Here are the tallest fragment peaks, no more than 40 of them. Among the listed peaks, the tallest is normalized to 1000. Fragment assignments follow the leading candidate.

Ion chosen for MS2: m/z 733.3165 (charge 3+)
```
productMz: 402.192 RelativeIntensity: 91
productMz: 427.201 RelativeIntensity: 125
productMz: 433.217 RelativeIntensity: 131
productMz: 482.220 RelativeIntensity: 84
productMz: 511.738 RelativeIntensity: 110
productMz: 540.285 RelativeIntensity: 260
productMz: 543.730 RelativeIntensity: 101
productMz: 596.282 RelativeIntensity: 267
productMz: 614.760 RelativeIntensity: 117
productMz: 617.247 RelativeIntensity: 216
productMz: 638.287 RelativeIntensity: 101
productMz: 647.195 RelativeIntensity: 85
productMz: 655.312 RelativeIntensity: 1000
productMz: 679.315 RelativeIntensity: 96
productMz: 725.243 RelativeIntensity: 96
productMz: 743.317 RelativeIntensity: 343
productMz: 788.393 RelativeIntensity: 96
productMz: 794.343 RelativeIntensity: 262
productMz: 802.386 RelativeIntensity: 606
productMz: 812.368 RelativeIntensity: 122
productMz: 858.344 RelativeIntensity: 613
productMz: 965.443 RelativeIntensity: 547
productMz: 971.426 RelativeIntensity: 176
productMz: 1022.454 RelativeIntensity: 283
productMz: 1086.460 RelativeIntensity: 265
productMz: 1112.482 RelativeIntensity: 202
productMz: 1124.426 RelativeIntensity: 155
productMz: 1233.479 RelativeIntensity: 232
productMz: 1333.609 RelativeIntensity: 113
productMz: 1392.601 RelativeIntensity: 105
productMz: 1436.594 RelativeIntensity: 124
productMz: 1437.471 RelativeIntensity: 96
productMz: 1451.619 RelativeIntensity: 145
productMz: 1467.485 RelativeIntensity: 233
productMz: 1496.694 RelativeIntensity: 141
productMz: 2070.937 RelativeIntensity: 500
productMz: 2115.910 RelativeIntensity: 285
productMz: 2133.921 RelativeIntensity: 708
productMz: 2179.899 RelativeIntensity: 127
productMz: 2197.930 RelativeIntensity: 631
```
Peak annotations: 427.201 y3 +HDR | 540.285 y4 +L | 655.312 y5 +D | 802.386 y6 +F | 965.443 y7 +Y | 1112.482 y8 +M[Oxidation] | 433.217 b3 +RFE | 596.282 b4 +Y | 743.317 b5 +M[Oxidation] | 858.344 b6 +D | 971.426 b7 +L | 1086.460 b8 +D | 543.730 b8^2 | 1233.479 b9 +M[Oxidation] | 617.247 b9^2 | 638.287 y5-NH3 | 679.315 b5-CH4SO | 794.343 b6-CH4SO | 1022.454 b8-CH4SO | 2197.930 parent
Matches:
1. RFEYM[Oxidation]DLDM[Oxidation]YFDLHDR (secure)
Precursor mass error: +1.5 ppm
Intensity explained: 65%
Backbone bonds with an ion: 11 of 15
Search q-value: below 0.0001
Order not fixed by the main ion series: R1-E3, H14-R16

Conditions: Proteolysis: trypsin. Instrument | timsTOF Pro.